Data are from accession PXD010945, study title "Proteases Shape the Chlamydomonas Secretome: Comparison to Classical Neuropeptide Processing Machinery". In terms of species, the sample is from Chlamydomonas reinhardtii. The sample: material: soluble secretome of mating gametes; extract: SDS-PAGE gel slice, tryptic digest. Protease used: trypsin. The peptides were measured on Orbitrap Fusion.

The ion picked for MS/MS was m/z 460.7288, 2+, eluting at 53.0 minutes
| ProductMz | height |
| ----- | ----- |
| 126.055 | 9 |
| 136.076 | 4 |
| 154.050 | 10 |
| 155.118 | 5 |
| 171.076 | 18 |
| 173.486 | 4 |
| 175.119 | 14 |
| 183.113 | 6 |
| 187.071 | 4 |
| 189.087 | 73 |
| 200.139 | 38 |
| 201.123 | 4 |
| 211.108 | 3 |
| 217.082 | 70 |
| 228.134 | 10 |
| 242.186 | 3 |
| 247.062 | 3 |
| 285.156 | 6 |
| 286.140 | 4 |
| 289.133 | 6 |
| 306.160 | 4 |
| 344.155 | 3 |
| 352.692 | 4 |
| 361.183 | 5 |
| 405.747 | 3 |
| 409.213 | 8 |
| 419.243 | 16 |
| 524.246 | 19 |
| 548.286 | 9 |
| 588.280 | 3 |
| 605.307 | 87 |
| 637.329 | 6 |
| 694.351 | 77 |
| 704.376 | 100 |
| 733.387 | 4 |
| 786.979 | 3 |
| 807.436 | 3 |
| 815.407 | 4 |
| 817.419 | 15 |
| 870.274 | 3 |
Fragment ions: {"175.119": "y1", "187.071": "int GE", "189.087": "a2", "217.082": "b2", "286.140": "int EVG", "289.133": "y2-NH3", "306.160": "y2", "352.692": "y6(2+)", "419.243": "y3", "548.286": "y4", "588.280": "y5-NH3", "605.307": "y5", "704.376": "y6", "815.407": "y7-H2O"}
Peptide: SEVGELMR
Certainty: almost certain
Next best: none
Theoretical neutral mass: 919.4433 Da; Intensity explained: 59%; Residues the ladder does not order: S1-E2
Apparently also in the isolation window: NLGLYGER, 2+, precursor 461.24. Ions: b2 228.134, b3 285.156, y3 361.183, y4 524.246, y5 637.329, y6 694.351, y7 807.436